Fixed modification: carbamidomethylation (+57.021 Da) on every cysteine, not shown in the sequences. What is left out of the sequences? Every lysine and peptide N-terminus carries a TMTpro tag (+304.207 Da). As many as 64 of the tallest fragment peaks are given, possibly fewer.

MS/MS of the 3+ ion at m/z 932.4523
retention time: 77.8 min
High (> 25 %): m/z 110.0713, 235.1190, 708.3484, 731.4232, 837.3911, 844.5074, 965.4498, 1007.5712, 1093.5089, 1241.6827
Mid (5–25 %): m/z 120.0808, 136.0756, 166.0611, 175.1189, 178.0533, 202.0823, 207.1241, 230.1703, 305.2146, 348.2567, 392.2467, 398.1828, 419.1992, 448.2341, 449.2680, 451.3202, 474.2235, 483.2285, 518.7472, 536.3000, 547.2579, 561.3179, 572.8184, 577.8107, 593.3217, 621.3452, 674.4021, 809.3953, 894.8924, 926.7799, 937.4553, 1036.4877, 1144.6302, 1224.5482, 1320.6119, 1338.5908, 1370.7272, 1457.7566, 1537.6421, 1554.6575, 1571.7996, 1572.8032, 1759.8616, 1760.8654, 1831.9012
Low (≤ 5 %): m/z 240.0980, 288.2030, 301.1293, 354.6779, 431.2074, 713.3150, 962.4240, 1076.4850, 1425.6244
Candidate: SGSGDEQAGMNSEPHYLGILCIR, 0.99
Modifications: only the fixed ones | Monoisotopic mass: 2794.3339 Da | Backbone bonds with an ion: 22 of 22 | Observed mass: 2794.335 Da | Residues the ladder does not order: none
Ion assignments: y1 +R (175.12) | y2 +I (288.20) | y3 +C (448.23) | y4 +L (561.32) | y5 +I (674.40) | y6 +G (731.42) | y7 +L (844.51) | y8 +Y (1007.57) | y9 +H (1144.63) | y9(2+) (572.82) | y10 +P (1241.68) | y10(2+) (621.35) | y11 +E (1370.73) | y12 +S (1457.76) | y13 +N (1571.80) | y15 +GM (1759.86) | b1 +S (392.25) | b2 +G (449.27) | b3 +S (536.30) | b4 +G (593.32) | b5 +D (708.35) | b6 +E (837.39) | b7 +Q (965.45) | b8 +A (1036.49) | b9 +G (1093.51) | b10 +M (1224.55) | b11 +N (1338.59) | b12 +S (1425.62) | b13 +E (1554.66) | b15(2+) +PH (894.89) | y3-NH3 (431.21) | b9-NH3 (1076.49) | b13-NH3 (1537.64) | a6 (809.40) | a7 (937.46) | parent-NH3(3+) (926.78) | int NS (202.08) | int PH-CO (207.12) | int PH (235.12) | int HY (301.13) | int PHY (398.18) | imm H (110.07) | imm Y (136.08) | intact tag (305.21) | y13+i (1572.80) | y15+i (1760.87)

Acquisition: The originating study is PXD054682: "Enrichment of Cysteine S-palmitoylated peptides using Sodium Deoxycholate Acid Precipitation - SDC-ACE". Species listed for the study: Acyrthosiphon pisum and Mus musculus. Recorded for this sample: material: tissue membrane protein fraction (pooled TMT mix of six tissues); tmt channels: kidney, heart, brain, liver, brown adipose tissue, white adipose tissue (2 replicates each), tissue mixture; extract: SDC-ACE enriched de-palmitoylated peptides; method: TMTpro labelling, high pH RP fractionation, Orbitrap Exploris 480, HCD; fraction: high pH fraction 04. Proteins were subjected to digestion with trypsin. These are HCD spectra.